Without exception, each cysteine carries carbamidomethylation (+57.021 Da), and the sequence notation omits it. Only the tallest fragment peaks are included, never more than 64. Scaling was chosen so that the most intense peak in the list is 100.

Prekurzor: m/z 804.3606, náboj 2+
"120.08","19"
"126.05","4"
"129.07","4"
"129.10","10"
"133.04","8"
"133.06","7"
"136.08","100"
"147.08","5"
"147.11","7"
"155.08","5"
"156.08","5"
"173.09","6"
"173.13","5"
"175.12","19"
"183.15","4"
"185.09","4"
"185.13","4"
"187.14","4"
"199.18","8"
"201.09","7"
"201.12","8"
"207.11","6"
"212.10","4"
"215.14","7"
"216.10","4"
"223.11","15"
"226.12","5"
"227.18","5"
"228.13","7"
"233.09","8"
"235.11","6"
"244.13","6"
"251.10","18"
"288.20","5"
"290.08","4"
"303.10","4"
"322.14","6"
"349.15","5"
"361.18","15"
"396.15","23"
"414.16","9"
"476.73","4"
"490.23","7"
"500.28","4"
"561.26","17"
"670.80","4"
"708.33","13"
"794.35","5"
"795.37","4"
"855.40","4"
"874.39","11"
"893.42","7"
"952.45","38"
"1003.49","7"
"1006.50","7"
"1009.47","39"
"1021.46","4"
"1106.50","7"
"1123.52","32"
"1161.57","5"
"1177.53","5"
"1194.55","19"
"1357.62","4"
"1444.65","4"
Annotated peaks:
immonium F: 120.08
immonium Y: 136.08
internal GP: 155.08
internal AE-CO: 173.09
y1: 175.12
internal AE: 201.09
internal YA-CO: 207.11
a2: 223.11
b2-H2O: 233.09
internal YA: 235.11
b2: 251.10
internal SYA: 322.14
internal YAN: 349.15
y3: 361.18
b3-H2O: 396.15
b3: 414.16
y8(2+): 476.73
y4: 490.23
y5: 561.26
y12-NH3(2+): 670.80
y6: 708.33
y7: 855.40
y8: 952.45
y9: 1009.47
y10-NH3: 1106.50
y10: 1123.52
y11-NH3: 1177.53
y11: 1194.55
y12: 1357.62
y13: 1444.65
Best hit: YSYANGPFFAEGER (prob. 99%)
Modifications: none; Calculated monoisotopic mass: 1606.7052 Da; Protein: Ankyrin repeat protein 1 (GL50803_007268, A8B3N5); Residues: 822-835; Measured neutral mass: 1606.707 Da; Order not shown by the fragments: G12-E13

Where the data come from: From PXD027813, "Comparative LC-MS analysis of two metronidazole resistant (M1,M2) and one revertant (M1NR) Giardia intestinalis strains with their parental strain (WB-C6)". Source organism: Giardia lamblia ATCC 50803. Proteolysis was carried out with trypsin. The peptide ions were fragmented by HCD; the mass spectrometer was Q Exactive Plus.